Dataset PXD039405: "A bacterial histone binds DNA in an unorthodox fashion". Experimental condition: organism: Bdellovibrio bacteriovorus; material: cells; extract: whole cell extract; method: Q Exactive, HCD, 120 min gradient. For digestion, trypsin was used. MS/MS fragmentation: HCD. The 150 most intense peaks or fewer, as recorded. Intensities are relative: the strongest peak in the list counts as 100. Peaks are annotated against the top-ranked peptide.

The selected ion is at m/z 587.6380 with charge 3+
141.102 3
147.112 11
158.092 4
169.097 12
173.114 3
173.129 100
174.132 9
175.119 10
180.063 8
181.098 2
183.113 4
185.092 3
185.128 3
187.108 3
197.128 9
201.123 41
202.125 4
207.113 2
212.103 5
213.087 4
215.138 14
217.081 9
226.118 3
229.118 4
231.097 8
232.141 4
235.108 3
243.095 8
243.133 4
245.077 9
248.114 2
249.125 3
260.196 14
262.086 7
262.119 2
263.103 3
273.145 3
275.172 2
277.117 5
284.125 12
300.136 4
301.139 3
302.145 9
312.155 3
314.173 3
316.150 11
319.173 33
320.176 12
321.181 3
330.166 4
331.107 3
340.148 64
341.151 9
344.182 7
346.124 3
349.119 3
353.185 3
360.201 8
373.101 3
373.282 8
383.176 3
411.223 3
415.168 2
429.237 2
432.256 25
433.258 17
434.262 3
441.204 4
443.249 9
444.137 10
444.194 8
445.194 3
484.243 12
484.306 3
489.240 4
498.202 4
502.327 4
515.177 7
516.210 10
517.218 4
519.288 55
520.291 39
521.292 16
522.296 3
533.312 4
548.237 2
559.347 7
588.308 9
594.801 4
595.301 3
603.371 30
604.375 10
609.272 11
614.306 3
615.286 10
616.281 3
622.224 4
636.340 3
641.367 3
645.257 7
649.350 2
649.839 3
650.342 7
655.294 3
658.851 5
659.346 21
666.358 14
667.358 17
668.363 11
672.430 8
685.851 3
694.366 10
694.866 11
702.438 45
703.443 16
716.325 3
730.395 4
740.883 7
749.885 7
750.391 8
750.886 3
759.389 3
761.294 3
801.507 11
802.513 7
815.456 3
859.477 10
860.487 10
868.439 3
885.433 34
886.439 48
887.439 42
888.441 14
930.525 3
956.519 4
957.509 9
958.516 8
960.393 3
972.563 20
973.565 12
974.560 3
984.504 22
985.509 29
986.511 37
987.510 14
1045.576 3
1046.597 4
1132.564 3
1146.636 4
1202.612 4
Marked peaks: 147.112 y1, 173.129 a2, 174.132 a2 M+1, 183.113 b2-H2O, 201.123 b2, 202.125 b2 M+1, 260.196 y2, 284.125 int. DPA, 300.136 int. PAM, 312.155 int. VTE-H2O, 316.150 b3, 330.166 int. VTE, 344.182 int. TEI, 346.124 int. TDE, 373.282 y3, 429.237 int. EVVT, 443.249 int. VTEI, 445.194 int. TDEV, 484.243 b5, 484.306 y4-H2O, 502.327 y4, 516.210 int. PAMTD, 517.218 int. PAMTD M+1, 603.371 y5, 604.375 y5 M+1, 615.286 b6, 645.257 int. PAMTDE, 702.438 y6, 703.443 y6 M+1, 716.325 b7, 801.507 y7, 802.513 y7 M+1, 960.393 b9, 1045.576 y9, 1146.636 y10
Putative peptide: SLDPAMTDEVVTEIIK, 0.99
PTMs: none | Formula: C76H129N17O28S | Calculated mass: 1759.8914 Da | Intensity explained: 29% | Backbone bonds with an ion: 12 of 15 | Order not fixed by the main ion series: S1-L2, P4-A5, D8-E9